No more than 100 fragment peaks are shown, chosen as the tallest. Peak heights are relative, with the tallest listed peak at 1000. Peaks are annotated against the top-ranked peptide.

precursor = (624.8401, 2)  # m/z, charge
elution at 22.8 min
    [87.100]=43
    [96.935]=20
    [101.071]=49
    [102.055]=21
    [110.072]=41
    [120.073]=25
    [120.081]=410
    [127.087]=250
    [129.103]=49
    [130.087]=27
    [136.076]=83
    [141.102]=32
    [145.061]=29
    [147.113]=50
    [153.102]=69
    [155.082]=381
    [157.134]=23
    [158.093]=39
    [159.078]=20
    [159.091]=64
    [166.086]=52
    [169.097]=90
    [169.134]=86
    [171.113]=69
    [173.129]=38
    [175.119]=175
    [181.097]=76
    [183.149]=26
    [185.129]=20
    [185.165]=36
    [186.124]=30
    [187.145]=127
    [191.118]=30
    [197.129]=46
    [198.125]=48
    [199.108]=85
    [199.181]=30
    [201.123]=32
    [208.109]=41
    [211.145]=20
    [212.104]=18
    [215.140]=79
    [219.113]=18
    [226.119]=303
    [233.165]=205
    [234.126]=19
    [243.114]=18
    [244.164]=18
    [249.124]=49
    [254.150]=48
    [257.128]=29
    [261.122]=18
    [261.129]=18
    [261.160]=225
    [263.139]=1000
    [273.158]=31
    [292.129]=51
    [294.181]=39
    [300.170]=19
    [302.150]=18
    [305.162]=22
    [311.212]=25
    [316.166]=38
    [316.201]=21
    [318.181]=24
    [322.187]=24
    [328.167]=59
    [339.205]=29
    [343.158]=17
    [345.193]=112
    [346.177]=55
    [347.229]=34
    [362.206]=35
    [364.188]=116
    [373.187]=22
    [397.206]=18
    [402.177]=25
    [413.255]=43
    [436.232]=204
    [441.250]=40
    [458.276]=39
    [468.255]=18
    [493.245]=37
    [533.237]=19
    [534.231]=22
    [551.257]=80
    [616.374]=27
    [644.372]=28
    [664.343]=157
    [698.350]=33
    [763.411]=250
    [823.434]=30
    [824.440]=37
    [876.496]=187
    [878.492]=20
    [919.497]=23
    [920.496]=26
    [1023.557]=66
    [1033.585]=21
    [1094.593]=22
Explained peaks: 175.119 [y1 +R], 322.187 [y2 +F], 436.232 [y3 +N], 551.257 [y4 +D], 664.343 [y5 +L], 763.411 [y6 +V], 876.496 [y7 +L], 1023.557 [y8 +F], 1094.593 [y9 +A], 155.082 [b2 +GP], 226.119 [b3 +A], 373.187 [b4 +F], 158.093 [y1-NH3], 305.162 [y2-NH3], 534.231 [y4-NH3], 208.109 [b3-H2O], 127.087 [a2], 198.125 [a3], 345.193 [a4], 316.166 [PAF internal], 120.081 [immonium F]
First choice: GPAFLVLDNFR
Match confidence: 99%
Runners-up: none in contention
Calculated monoisotopic mass: 1247.6663 Da; Precursor mass error: -0.5 ppm; Intensity explained: 40%; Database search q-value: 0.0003; Measured neutral mass: 1247.666 Da

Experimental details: The sample was digested using trypsin. Instrument: Q Exactive; fragmentation: HCD.